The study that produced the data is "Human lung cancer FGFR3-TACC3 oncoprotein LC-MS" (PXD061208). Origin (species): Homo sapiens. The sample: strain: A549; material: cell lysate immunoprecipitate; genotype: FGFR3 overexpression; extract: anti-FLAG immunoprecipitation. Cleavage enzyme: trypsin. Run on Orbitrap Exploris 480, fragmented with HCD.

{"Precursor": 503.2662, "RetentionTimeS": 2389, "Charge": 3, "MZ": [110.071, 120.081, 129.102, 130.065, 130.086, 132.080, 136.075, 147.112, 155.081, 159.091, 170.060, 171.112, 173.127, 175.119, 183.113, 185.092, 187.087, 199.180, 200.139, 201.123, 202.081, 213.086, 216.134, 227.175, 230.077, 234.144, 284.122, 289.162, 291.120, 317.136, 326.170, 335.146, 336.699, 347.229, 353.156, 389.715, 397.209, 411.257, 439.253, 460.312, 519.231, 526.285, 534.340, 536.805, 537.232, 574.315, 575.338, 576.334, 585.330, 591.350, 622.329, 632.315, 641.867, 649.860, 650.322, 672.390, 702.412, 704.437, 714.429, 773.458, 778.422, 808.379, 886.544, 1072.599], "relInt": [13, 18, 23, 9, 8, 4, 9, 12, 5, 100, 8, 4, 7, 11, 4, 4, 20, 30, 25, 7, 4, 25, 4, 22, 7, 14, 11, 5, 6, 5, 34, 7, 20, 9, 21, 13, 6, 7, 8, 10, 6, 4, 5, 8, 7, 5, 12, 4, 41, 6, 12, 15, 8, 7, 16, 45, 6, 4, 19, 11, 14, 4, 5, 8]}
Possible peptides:
1. NTHPSLWPDIISK (confidence 99%)
Elemental formula: C69H106N18O20
Calculated monoisotopic mass: 1506.7831 Da
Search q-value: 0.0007
From protein: Serine protease FAM111B (FAM111B, Q6SJ93)
Species: Homo sapiens
Fragment assignments: 110.071 imm(H), 129.102 y1-H2O, 130.086 y1-NH3, 147.112 y1, 159.091 imm(W), 216.134 y2-H2O, 234.144 y2, 326.170 internal PDI, 335.146 b3-H2O, 336.699 y6 2+, 347.229 y3, 353.156 b3, 439.253 internal PDII, 460.312 y4, 519.231 b5-H2O, 526.285 internal PDIIS, 575.338 y5, 622.329 a6, 632.315 b6-H2O, 650.322 b6, 672.390 y6